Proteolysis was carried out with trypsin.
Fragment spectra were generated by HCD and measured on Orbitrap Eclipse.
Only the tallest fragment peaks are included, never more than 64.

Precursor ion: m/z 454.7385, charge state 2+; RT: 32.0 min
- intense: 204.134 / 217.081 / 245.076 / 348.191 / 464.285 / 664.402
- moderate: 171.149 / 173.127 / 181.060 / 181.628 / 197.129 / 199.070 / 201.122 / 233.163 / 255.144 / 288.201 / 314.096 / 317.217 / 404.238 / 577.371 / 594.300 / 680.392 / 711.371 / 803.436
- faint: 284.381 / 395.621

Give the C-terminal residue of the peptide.
K, lysine.

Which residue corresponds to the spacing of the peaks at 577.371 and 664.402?
With a residue mass of 87.032, serine (S) matches the gap of 87.031.

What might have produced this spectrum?
DESIFIGK, high

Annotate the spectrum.
mz,ion
204.13,y2
317.22,y3
464.29,y4
577.37,y5
664.40,y6
245.08,b2
314.10,b3-H2O
217.08,a2
173.13,SI-CO internal
201.12,SI internal
348.19,SIF internal

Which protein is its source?
Adenylyl cyclase-associated protein (SRV2, P17555), residues 398 to 405.

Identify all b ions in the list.
b2.

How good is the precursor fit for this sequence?
The expected m/z is 454.7398, making the error -2.9 ppm.

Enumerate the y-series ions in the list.
y2, y3, y4, y5 and y6.